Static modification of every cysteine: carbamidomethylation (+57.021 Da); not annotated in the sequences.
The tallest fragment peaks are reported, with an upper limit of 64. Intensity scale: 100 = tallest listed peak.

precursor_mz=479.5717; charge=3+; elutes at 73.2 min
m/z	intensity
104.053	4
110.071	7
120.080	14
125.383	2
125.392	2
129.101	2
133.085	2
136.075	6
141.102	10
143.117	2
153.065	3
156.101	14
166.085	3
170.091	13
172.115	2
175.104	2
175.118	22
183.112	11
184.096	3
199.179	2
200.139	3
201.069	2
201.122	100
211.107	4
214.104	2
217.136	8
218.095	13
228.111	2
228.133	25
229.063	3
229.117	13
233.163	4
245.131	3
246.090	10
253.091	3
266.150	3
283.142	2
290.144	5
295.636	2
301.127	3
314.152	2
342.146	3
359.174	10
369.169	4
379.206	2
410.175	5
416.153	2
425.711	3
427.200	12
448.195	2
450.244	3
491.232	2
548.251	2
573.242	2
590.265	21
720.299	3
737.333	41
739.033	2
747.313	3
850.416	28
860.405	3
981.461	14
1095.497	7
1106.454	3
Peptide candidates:
- DIINMLFYHDR [99%]
PTMs: none
Molecular formula: C65H97N17O18S
Calculated mass: 1435.6918 Da
Precursor mass error: +1.0 ppm
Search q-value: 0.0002
Neutral mass: 1435.693 Da
Marked peaks: a2 201.122, y5 737.333, y6 850.416, int(IN) 228.133, y1 175.118, y4 590.265, y7 981.461, imm F 120.080, int(NM-CO) 218.095, b2 229.117, y3 427.200, int(INM) 359.174, int(NM) 246.090, int(ML-CO) 217.136, imm H 110.071, y8 1095.497, imm Y 136.075, y3-NH3 410.175, y2 290.144, b2-H2O 211.107, y5++ 369.169, imm M 104.053, int(YH) 301.127, int(HD) 253.091, int(IN-CO) 200.139, y6++ 425.711, y5-NH3 720.299, int(ML) 245.131, y4++ 295.636, int(YHD) 416.153, int(FYH) 448.195, y3++ 214.104, y7++ 491.232, y8++ 548.251, y4-NH3 573.242

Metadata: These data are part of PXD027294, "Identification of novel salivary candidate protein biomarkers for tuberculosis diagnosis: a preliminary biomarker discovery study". Sample: Homo sapiens. Conditions of this sample: material: saliva. Enzyme used for proteolysis: trypsin. Instrument used: Q Exactive. Fragmentation used: HCD.